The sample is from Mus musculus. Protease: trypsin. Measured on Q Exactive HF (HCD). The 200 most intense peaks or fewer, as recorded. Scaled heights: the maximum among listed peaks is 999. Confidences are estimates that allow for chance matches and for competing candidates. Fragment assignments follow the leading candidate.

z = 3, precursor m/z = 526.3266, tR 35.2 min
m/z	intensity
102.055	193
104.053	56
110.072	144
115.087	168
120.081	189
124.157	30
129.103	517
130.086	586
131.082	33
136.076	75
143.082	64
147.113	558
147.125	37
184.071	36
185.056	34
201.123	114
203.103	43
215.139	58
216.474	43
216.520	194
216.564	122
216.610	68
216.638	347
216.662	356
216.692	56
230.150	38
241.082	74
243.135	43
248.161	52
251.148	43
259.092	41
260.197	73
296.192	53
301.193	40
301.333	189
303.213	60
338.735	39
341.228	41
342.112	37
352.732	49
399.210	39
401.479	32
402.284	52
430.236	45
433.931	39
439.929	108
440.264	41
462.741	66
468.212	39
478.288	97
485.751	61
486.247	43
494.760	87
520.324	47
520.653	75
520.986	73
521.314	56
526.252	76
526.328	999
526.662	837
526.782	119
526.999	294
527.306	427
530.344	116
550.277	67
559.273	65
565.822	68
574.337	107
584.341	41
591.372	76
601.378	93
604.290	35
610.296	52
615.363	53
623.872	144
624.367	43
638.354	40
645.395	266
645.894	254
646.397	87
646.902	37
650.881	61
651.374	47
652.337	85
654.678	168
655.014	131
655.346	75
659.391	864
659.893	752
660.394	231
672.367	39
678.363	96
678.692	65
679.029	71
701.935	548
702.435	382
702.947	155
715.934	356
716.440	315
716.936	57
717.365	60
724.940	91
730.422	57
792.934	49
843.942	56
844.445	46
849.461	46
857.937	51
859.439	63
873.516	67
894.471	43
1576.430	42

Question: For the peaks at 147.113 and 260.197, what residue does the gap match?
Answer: A difference of 113.084 is observed; it matches leucine or isoleucine (L/I), residue mass 113.084.

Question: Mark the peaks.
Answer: 147.113 = y1 +K; 260.197 = y2 +I; 873.516 = y8; 341.228 = b3 +LAR; 478.288 = b4 +H; 591.372 = b5 +I; 296.192 = b5++; 352.732 = b6++ +L; 574.337 = b10++; 623.872 = b11++ +V; 659.391 = b12++ +A; 715.934 = b13++ +I; 129.103 = y1-H2O; 130.086 = y1-NH3; 565.822 = b10-NH3++; 615.363 = b11-NH3++; 650.881 = b12-NH3++; 520.324 = parent-H2O+++; 520.653 = parent-NH3+++; 526.328 = parent+++; 102.055 = imm E; 110.072 = imm H; 520.986 = parent-NH3+++ 13C; 526.662 = parent+++ 13C; 526.999 = parent+++ 13C2; 659.893 = b12++ 13C; 660.394 = b12++ 13C2; 716.440 = b13++ 13C; 716.936 = b13++ 13C2

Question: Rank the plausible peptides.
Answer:
1) LARHILTGREVAIK - almost certain